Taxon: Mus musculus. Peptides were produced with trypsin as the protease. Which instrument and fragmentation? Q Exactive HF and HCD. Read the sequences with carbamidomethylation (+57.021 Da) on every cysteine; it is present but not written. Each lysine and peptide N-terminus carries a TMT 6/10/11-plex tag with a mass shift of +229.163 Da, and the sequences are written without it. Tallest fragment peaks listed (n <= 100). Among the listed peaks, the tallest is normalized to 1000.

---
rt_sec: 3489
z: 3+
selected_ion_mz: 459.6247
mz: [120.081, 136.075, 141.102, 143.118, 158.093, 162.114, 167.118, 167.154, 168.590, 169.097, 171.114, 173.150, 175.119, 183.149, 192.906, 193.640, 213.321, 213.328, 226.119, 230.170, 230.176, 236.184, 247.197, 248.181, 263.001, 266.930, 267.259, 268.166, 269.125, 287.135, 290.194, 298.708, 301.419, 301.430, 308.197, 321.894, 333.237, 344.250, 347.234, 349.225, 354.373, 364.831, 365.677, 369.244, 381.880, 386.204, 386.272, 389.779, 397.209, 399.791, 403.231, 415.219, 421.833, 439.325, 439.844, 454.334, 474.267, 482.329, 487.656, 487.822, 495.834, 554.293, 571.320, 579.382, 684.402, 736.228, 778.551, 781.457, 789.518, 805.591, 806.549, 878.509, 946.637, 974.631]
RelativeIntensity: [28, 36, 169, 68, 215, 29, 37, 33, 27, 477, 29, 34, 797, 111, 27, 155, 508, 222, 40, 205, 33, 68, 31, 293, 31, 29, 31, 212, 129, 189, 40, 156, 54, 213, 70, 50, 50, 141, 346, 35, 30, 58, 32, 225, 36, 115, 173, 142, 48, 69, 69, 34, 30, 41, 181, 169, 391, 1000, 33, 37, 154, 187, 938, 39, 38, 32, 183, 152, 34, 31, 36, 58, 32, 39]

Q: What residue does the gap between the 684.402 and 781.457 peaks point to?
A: With a residue mass of 97.053, proline (P) matches the gap of 97.055.

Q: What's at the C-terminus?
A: The residue is arginine (R).

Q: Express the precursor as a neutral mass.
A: 1375.852 Da, where the mass equals 3 times (m/z − 1.00728).

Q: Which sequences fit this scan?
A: RLPPLPAVER
Certainty: very high

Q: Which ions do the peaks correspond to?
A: 175.119 [y1] | 403.231 [y3] | 474.267 [y4] | 571.320 [y5] | 684.402 [y6] | 781.457 [y7] | 878.509 [y8] | 386.272 [b1] | 193.640 [b1^2+] | 298.708 [b3^2+] | 347.234 [b4^2+] | 806.549 [b5] | 974.631 [b7] | 487.822 [b7^2+] | 158.093 [y1-NH3] | 287.135 [y2-NH3] | 386.204 [y3-NH3] | 554.293 [y5-NH3] | 482.329 [b2-NH3] | 579.382 [b3-NH3] | 290.194 [b3-NH3^2+] | 789.518 [b5-NH3] | 778.551 [a5] | 946.637 [a7] | 141.102 [int(PA-CO)] | 143.118 [int(AV-CO)] | 169.097 [int(PA)] | 171.114 [int(AV)] | 268.166 [int(PAV)] | 308.197 [int(LPP)] | 397.209 [int(PAVE)] | 230.170 [tag ion]

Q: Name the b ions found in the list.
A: b1, b3, b4, b5 and b7.